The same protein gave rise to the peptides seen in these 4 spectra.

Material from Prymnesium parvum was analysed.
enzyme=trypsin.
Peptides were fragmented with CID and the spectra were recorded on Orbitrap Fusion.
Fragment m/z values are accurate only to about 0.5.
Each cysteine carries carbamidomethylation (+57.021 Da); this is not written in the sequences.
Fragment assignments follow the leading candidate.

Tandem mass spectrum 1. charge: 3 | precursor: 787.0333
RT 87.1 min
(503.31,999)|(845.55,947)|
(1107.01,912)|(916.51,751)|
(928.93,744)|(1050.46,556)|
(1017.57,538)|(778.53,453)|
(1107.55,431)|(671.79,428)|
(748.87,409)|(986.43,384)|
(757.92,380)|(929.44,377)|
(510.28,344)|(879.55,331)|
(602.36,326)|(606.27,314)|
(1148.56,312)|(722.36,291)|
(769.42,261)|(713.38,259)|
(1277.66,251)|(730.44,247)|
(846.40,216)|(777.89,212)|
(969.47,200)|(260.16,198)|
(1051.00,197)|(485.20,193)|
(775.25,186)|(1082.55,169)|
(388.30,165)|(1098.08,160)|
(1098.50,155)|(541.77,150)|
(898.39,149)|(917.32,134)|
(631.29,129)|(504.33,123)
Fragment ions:
ion	m/z
y2	260.16
y3	388.30
y4	503.31
y5	602.36
y6	730.44
y7	845.55
y8	916.51
y9	1017.57
y10	1148.56
y11	1277.66
b9	898.39
b10	969.47
b10^2	485.20
b11	1082.55
b11^2	541.77
b12^2	606.27
b13^2	671.79
b15^2	757.92
b17^2	879.55
b18^2	928.93
b19^2	986.43
b20^2	1050.46
b21^2	1107.01
b15-H2O^2	748.87
b21-H2O^2	1098.08
y6-NH3 or b14-H2O^2	713.38
b14^2 or y13-H2O^2	722.36
y4+i	504.33
y7+i	846.40
y8+i	917.32
Match: AGGHFGDQQAIEMTADQVDQLK
How sure: high, 99%

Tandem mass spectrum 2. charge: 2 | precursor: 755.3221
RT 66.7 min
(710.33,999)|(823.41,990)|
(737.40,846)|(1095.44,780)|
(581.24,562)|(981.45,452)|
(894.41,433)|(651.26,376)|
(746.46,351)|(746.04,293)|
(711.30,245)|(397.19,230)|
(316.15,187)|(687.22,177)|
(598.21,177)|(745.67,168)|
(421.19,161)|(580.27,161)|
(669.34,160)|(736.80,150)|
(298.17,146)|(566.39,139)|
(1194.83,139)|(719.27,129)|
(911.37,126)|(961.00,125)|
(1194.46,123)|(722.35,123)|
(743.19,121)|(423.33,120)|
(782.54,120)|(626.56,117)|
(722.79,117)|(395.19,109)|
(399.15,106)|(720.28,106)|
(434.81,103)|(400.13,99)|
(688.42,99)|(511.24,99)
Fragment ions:
ion	m/z
y4	421.19
y5	581.24
y6	710.33
y7	823.41
y8	894.41
y9	981.45
y10	1095.44
y11	1194.46
b2	316.15
b6	687.22
b2-H2O	298.17
b3-H2O	397.19
b4-H2O	511.24
b5-H2O	598.21
b6-H2O	669.34
b8-H2O	911.37
precursor-H2O^2	746.46
b6+i	688.42
y6+i	711.30
Match: EWVNSALECCGGK
How sure: high, 99%

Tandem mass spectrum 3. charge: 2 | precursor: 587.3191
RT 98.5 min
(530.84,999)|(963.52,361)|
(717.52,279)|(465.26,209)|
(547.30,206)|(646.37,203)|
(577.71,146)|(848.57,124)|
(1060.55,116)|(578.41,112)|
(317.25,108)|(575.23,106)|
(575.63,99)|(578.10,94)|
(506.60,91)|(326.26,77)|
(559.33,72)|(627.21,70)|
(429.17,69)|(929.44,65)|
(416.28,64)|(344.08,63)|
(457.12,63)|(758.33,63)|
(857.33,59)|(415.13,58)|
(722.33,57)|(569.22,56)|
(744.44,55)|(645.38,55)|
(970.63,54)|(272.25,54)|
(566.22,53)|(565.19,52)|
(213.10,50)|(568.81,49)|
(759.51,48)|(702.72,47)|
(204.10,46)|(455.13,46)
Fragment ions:
ion	m/z
y2	204.10
y3	317.25
y4	416.28
y5	547.30
y6	646.37
y7	717.52
y8	848.57
y9	963.52
y10	1060.55
y10^2	530.84
b3	326.26
b4	457.12
b6	627.21
b7	758.33
b8	857.33
b9	970.63
a4	429.17
precursor-H2O^2	578.41
Match: LPDMAVMVLGK
How sure: high, 99%

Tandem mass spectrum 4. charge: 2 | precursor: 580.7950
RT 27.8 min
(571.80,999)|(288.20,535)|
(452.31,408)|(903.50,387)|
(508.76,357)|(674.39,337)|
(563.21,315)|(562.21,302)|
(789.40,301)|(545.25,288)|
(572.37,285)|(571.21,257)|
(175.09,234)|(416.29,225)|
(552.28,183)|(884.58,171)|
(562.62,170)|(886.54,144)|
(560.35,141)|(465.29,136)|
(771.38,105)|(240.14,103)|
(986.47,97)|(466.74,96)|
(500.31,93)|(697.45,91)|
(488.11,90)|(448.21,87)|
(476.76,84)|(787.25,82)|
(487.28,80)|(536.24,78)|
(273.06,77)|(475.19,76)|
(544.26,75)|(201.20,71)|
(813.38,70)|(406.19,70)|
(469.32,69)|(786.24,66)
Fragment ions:
ion	m/z
y1	175.09
y2	288.20
y3	416.29
y4	545.25
y5	674.39
y6	789.40
y7	903.50
y7^2	452.31
y8^2	508.76
y9^2	552.28
b5	487.28
b9	986.47
y6-H2O	771.38
b3-H2O	240.14
b5-H2O	469.32
precursor-H2O^2	571.80
Match: GSLNDEEKLR
How sure: high, 99%

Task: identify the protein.
Alanine--tRNA ligase (AB1Y20_018732, A0AB34JSZ8).

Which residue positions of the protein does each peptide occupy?
AGGHFGDQQAIEMTADQVDQLK (568-589), GSLNDEEKLR (734-743), LPDMAVMVLGK (984-994), EWVNSALECCGGK (1016-1028).

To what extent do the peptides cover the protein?
Of the 1061 residues in the protein, the peptides cover 56, or 5%.